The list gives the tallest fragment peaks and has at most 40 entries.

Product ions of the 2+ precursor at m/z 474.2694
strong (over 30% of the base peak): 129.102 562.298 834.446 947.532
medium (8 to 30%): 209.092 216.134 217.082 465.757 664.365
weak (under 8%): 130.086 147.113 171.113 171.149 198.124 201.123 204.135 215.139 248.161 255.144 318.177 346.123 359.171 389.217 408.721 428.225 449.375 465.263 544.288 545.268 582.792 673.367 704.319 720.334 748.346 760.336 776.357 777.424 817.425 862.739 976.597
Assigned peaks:
129.102: y1-H2O
130.086: y1-NH3
147.113: y1
171.113: b2
198.124: int(SK-H2O)
204.135: y2
216.134: int(SK)
318.177: y3
359.171: int(PFN)
389.217: y7²⁺
408.721: y8-H2O²⁺
465.263: parent-H2O²⁺
465.757: parent-NH3²⁺
545.268: y5-NH3
562.298: y5
673.367: y6-NH3
777.424: y7
817.425: y8-NH3
834.446: y8
947.532: parent
Possible sequences: {"IGSKPFNGK": "99%"}
Mods: none; Molecular formula: C43H70N12O12; Calculated mass: 946.5236 Da; Error: +0.7 ppm; Intensity explained: 82%; Bond coverage: 6 of 8; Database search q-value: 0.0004; Residues whose order the peaks leave open: S3-K4, P5-F6

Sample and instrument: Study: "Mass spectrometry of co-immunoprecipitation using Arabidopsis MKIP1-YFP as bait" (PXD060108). Species of origin: Arabidopsis thaliana. Sample conditions: strain: Col-0; extract: anti-YFP co-immunoprecipitate. Enzyme: trypsin. Instrument of acquisition: Q Exactive. Fragment peaks have been charge-reduced to 1+ wherever their charge could be determined.